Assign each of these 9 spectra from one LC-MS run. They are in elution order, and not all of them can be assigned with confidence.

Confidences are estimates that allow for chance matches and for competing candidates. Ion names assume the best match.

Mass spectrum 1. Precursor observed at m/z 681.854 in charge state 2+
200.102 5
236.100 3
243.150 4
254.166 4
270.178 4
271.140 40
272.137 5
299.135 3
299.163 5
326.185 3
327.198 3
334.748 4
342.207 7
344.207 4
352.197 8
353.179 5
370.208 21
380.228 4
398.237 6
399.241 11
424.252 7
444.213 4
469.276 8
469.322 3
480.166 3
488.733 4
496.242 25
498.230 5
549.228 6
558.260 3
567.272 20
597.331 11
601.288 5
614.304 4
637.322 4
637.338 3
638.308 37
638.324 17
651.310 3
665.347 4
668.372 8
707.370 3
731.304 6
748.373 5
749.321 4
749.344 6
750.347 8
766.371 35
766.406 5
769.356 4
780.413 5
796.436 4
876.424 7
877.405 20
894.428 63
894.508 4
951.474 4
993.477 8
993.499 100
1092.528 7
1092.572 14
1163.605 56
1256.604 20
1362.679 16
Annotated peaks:
  200.102 b2
  270.178 int AVV
  271.140 b3
  352.197 b4-H2O
  353.179 b4-NH3
  370.208 b4
  398.237 int QAVV
  469.276 b5
  496.242 y4
  567.272 y5
  597.331 b6
  638.308 y6
  749.344 y7-NH3
  766.371 y7
  796.436 b8
  876.424 y8-H2O
  877.405 y8-NH3
  894.428 y8
  993.499 y9
  1092.572 y10
  1163.605 y11
First choice: AQAVVQQAADYAK (0.99)
Theoretical neutral mass: 1361.6939 Da
Intensity explained: 67%
Taxon: Caulobacter vibrioides
Order taken from the database: A1-Q2, D10-K13

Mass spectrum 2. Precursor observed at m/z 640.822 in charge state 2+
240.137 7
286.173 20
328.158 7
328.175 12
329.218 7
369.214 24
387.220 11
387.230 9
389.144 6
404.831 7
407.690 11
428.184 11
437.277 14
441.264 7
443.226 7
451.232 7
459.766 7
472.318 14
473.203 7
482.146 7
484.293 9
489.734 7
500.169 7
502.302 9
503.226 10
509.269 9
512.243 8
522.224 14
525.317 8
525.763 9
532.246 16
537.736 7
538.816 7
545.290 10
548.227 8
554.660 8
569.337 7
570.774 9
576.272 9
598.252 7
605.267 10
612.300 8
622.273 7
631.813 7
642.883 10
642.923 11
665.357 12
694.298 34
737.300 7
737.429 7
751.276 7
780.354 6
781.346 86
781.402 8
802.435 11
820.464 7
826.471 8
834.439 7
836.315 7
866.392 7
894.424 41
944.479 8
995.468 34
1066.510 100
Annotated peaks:
  286.173 b3
  369.214 b4-H2O
  387.220 b4
  489.734 y9-NH3^2+
  522.224 y4
  569.337 b6-H2O
  605.267 y5-H2O
  631.813 prec-H2O^2+
  694.298 y6
  781.346 y7
  894.424 y8
  995.468 y9
  1066.510 y10
First choice: TLATISATDQ[Deamidated]MK (0.95)
Theoretical neutral mass: 1279.6330 Da
Intensity explained: 48%
Taxon: Caulobacter vibrioides
Order taken from the database: T1-L2, A7-T8, D9-K12

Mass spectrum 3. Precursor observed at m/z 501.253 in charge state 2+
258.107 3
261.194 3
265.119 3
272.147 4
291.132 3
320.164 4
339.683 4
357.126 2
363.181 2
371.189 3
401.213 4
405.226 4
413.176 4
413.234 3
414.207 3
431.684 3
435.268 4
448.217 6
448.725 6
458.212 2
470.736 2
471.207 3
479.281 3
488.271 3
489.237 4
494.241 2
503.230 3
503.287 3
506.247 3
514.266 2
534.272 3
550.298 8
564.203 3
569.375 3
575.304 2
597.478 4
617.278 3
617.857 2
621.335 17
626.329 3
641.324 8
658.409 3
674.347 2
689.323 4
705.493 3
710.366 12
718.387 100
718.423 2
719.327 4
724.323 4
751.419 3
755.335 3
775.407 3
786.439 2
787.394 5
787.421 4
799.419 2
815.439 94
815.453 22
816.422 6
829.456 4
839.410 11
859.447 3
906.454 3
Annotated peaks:
  435.268 y3
  550.298 y4
  621.335 y5
  641.324 int PPADFI
  718.387 y6
  815.439 y7
First choice: ADPPADFIR (0.99)
Theoretical neutral mass: 1000.4978 Da
Intensity explained: 51%
Taxon: Caulobacter vibrioides
Order taken from the database: A1-D2, F7-R9

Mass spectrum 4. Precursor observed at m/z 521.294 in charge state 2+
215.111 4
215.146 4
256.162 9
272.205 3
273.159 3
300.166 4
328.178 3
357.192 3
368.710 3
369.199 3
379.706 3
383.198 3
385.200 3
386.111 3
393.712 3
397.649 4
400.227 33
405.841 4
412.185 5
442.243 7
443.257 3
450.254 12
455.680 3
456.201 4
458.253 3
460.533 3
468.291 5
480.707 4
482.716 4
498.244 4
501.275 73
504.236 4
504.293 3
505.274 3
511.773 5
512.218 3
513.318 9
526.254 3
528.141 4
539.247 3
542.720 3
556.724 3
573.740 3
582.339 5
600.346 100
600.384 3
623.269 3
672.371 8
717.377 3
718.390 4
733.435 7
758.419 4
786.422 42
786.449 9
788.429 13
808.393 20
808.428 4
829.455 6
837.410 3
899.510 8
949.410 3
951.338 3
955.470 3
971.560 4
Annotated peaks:
  215.111 y2-NH3
  256.162 b3
  383.198 y4-NH3
  385.200 y7-NH3^2+
  393.712 y7^2+
  400.227 y4
  442.243 b4
  450.254 y8^2+
  501.275 y5
  582.339 y6-H2O
  600.346 y6
  786.422 y7
  899.510 y8
First choice: AALWVTPAGR (0.99)
Theoretical neutral mass: 1040.5767 Da
Intensity explained: 57%
Taxon: Caulobacter vibrioides
Order taken from the database: P7-R10

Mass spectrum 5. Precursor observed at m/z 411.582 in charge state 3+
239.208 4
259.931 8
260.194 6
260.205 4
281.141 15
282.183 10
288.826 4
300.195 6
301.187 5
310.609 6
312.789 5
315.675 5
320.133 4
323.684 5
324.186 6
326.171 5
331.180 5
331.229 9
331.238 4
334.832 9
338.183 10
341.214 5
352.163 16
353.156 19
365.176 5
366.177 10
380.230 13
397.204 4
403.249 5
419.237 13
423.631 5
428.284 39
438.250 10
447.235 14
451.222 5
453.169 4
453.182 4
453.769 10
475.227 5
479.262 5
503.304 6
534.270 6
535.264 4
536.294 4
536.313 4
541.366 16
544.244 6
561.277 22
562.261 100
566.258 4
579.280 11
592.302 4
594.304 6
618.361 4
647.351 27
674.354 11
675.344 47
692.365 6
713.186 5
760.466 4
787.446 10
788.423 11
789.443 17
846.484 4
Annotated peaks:
  260.194 y2
  281.141 b5-H2O^2+
  331.229 y3
  366.177 int HDL
  428.284 y4
  447.235 b4-NH3
  451.222 int VVHD
  453.769 y8^2+
  503.304 y9^2+
  541.366 y5
  561.277 b5-H2O
  562.261 b5-NH3
  579.280 b5
  674.354 b6-H2O
  675.344 b6-NH3
  692.365 b6
  787.446 b7-H2O
  788.423 b7-NH3
First choice: QVVHDLLPALK (0.50); alternatively QVVHDLIPALK (0.50)

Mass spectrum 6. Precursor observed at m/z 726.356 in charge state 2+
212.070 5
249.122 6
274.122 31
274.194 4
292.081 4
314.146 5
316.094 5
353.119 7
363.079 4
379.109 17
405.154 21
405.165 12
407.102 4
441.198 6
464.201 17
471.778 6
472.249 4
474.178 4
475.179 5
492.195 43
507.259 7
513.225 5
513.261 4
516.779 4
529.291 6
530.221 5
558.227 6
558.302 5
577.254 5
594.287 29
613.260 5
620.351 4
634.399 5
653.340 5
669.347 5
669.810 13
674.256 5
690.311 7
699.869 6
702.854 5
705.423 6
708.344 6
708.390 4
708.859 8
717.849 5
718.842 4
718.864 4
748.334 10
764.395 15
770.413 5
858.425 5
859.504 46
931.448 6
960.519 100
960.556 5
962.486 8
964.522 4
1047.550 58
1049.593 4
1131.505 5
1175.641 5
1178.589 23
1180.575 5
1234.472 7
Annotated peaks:
  274.122 b2
  379.109 int C[Carbamidomethyl]MS
  405.165 b3
  464.201 a4
  472.249 y9-NH3^2+
  492.195 b4
  507.259 y4
  594.287 y5
  669.810 y12^2+
  717.849 prec-NH3^2+
  764.395 y7
  858.425 b8
  960.519 y9
  1047.550 y10
  1178.589 y11
First choice: LC[Carbamidomethyl]MSPVGLSQMTK (0.99)
Theoretical neutral mass: 1450.6982 Da
Intensity explained: 55%
Taxon: Caulobacter vibrioides
Order taken from the database: P5-V6, G7-L8, Q10-K13

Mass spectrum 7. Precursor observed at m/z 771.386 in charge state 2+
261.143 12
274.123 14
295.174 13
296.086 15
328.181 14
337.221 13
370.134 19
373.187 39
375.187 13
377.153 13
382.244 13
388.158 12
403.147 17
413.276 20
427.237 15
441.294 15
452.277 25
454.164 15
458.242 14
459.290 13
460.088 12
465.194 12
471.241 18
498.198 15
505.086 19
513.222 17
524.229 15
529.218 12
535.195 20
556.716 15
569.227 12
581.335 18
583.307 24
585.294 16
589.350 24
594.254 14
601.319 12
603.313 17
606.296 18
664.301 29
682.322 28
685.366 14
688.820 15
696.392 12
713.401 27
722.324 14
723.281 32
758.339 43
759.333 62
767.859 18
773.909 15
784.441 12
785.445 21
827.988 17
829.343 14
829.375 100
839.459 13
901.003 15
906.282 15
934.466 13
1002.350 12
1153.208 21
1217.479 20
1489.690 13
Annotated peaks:
  261.143 y2
  274.123 b2
  373.187 b3
  498.198 int PNNDG
  529.218 y5-H2O
  713.401 b7
  758.339 y7
  784.441 b8
  829.375 y8
First choice: C[Carbamidomethyl]IVAVGIAPNNDGLE (0.75)

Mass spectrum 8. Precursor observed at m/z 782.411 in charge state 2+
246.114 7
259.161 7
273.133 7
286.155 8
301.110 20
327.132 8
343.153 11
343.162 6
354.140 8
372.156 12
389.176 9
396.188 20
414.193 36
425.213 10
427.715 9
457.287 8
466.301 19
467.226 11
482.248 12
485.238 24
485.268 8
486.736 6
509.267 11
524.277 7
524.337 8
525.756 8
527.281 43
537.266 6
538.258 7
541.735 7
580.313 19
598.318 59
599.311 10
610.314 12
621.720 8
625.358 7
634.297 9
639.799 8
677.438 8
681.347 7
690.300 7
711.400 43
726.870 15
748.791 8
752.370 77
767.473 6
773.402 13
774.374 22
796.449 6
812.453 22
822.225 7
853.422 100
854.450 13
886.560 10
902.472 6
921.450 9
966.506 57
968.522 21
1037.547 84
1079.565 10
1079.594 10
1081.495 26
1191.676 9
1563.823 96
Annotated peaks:
  343.162 int GGDL
  396.188 b5-H2O
  414.193 b5
  425.213 y3
  509.267 b6-H2O
  524.277 y4
  527.281 b6
  580.313 b7-H2O
  598.318 b7
  681.347 y13-H2O^2+
  711.400 b8
  752.370 y6
  773.402 prec-H2O^2+
  812.453 b9
  853.422 y7
  966.506 y8
  1037.547 y9
  1563.823 prec
First choice: LAGGDLAITPMVSYR (0.99)
Theoretical neutral mass: 1562.8127 Da
Intensity explained: 60%
Taxon: Caulobacter vibrioides
Order taken from the database: L1-D5, P10-M11, S13-R15

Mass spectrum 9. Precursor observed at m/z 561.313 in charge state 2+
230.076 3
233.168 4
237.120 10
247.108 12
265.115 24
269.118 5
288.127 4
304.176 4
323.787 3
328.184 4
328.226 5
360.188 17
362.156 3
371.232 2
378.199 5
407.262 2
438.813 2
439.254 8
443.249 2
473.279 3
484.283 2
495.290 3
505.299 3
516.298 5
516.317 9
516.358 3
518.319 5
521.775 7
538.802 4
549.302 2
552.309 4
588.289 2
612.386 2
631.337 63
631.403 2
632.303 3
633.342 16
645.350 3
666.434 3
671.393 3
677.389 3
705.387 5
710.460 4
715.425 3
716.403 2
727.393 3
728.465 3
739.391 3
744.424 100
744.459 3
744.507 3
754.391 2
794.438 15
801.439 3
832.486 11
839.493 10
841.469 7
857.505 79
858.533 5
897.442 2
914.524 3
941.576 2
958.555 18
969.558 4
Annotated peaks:
  237.120 a2
  247.108 b2-H2O
  265.115 b2
  328.184 int LDV
  360.188 b3-H2O
  378.199 b3
  443.249 int TLLD
  473.279 b4-H2O
  484.283 int DVIR
  516.317 y4
  552.309 prec-H2O^2+
  631.337 y5
  677.389 a6
  705.387 b6
  727.393 y6-NH3
  744.424 y6
  839.493 y7-H2O
  857.505 y7
  958.555 y8
First choice: YTLLDVIRE (0.99)
Theoretical neutral mass: 1120.6128 Da
Intensity explained: 67%
Taxon: Caulobacter vibrioides
Order taken from the database: I7-E9

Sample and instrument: The sample material stems from Caulobacter vibrioides NA1000. Sample details: strain: NA1000; medium: PYE. The protein sample was treated with trypsin for digestion. Analysis was carried out on timsTOF Pro.